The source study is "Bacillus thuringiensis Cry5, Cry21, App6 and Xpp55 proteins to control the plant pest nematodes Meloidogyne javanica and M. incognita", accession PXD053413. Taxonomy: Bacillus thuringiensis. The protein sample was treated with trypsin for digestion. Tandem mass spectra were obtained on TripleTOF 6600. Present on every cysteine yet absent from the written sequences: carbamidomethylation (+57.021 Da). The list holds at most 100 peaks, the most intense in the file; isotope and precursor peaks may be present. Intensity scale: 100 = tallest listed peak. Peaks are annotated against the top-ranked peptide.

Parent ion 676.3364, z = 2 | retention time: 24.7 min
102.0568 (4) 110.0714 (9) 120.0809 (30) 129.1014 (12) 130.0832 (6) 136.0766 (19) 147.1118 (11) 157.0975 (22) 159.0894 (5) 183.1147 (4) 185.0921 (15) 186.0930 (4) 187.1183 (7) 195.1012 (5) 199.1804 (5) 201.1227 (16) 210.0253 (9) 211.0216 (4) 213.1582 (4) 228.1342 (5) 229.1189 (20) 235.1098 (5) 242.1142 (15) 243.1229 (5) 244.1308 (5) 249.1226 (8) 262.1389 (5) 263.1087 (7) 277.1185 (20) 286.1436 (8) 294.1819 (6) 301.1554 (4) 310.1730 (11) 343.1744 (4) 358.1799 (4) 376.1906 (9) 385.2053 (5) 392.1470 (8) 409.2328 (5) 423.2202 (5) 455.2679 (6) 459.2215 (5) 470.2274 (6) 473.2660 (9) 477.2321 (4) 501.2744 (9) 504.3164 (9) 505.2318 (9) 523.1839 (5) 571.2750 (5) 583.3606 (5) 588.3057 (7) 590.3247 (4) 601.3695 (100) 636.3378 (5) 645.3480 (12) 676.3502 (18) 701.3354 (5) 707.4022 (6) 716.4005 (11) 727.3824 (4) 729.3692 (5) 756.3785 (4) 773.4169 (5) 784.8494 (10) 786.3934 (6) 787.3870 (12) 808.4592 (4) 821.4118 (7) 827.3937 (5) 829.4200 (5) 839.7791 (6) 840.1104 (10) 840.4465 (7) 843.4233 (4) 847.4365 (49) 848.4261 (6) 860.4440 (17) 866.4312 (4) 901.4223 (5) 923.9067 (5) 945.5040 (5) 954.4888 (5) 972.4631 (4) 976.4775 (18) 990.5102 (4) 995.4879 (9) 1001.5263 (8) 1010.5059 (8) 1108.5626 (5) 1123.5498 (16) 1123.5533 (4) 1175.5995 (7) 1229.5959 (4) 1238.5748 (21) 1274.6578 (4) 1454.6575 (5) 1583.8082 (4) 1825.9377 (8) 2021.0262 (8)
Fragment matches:
147.1118	y1
294.1819	y2
504.3164	y4
601.3695	y5
716.4005	y6
847.4365	y7
976.4775	y8
1123.5498	y9
1238.5748	y10
229.1189	b2
376.1906	b3
505.2318	b4
129.1014	y1-H2O
829.4200	y7-H2O
358.1799	b3-H2O
201.1227	a2
477.2321	a4
392.1470	internal DFE
423.2202	internal DPPL
455.2679	internal PPLF
523.1839	internal DFEM
120.0809	immonium F
Sequence: IDFEMDPPLFK, confident, 99%
Theoretical neutral mass: 1350.6530 Da
Precursor neutral mass: 1350.658 Da
Order taken from the database: P8-L9
Likely co-fragmented peptide: NMITGAAQMDGGILVVSAADGPMPQTR [z=4] - y4 501.2744, y6 729.3692, y7 786.3934, y8 901.4223, y9 972.4631, y12 1229.5959